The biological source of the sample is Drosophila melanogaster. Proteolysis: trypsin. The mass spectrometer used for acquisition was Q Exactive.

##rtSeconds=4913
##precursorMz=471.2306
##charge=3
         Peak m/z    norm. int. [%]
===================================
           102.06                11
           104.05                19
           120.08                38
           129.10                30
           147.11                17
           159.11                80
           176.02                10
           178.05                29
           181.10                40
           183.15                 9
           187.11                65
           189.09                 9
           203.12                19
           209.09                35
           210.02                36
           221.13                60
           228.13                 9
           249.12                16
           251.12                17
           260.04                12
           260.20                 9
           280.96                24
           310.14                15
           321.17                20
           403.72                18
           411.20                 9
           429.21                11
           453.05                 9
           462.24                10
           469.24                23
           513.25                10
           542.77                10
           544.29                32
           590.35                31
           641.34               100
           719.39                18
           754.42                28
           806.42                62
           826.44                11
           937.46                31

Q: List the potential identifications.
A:
#1 EPTFMSESDKLK: 99%

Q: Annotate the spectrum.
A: 147.11 is y1, 260.20 is y2, 590.35 is y5, 719.39 is y6, 806.42 is y7, 403.72 is y7²⁺, 937.46 is y8, 469.24 is y8²⁺, 542.77 is y9²⁺, 129.10 is y1-H2O, 209.09 is b2-H2O, 310.14 is b3-H2O, 102.06 is a1, 104.05 is imm. M, 120.08 is imm. F